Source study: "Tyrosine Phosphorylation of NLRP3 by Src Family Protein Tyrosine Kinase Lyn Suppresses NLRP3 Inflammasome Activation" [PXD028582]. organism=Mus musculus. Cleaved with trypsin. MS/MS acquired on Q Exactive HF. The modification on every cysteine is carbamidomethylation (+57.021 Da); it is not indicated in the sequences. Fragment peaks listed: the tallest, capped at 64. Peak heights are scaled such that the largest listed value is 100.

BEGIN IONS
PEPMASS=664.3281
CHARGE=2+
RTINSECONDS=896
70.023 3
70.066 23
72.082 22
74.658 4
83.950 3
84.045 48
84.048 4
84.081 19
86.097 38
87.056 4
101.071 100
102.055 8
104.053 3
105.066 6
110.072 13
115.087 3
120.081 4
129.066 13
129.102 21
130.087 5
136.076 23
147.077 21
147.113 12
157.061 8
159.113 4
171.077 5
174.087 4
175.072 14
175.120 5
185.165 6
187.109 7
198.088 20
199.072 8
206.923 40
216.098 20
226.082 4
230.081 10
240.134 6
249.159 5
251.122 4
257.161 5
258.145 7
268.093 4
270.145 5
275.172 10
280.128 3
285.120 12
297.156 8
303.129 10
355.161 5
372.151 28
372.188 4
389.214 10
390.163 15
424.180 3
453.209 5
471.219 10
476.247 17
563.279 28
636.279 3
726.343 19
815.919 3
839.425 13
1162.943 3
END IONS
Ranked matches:
1. SSQSVLYSSNQK (prob. 0.99)
Calculated mass: 1326.6416 Da; Mass error: +0.1 ppm; Share of listed intensity explained: 72%; Bonds covered: 10 of 11; Measured neutral mass: 1326.642 Da; Order not fixed by the main ion series: none
Peak assignments: 72.082 = V immonium, 84.045 = Q-NH3 immonium, 84.081 = K-NH3 immonium, 86.097 = L/I immonium, 87.056 = N immonium, 101.071 = Q immonium, 129.102 = y1-H2O, 130.087 = y1-NH3, 136.076 = Y immonium, 147.077 = a2, 147.113 = y1, 157.061 = b2-H2O, 159.113 = internal SV-CO, 175.072 = b2, 187.109 = internal SV, 198.088 = internal SQ-H2O, 216.098 = internal SQ, 257.161 = y2-H2O, 258.145 = y2-NH3, 275.172 = y2, 285.120 = b3-H2O, 303.129 = b3, 355.161 = y6-NH3++, 372.151 = b4-H2O, 372.188 = y3-NH3, 389.214 = y3, 390.163 = b4, 471.219 = b5-H2O, 476.247 = y4, 563.279 = y5, 726.343 = y6, 839.425 = y7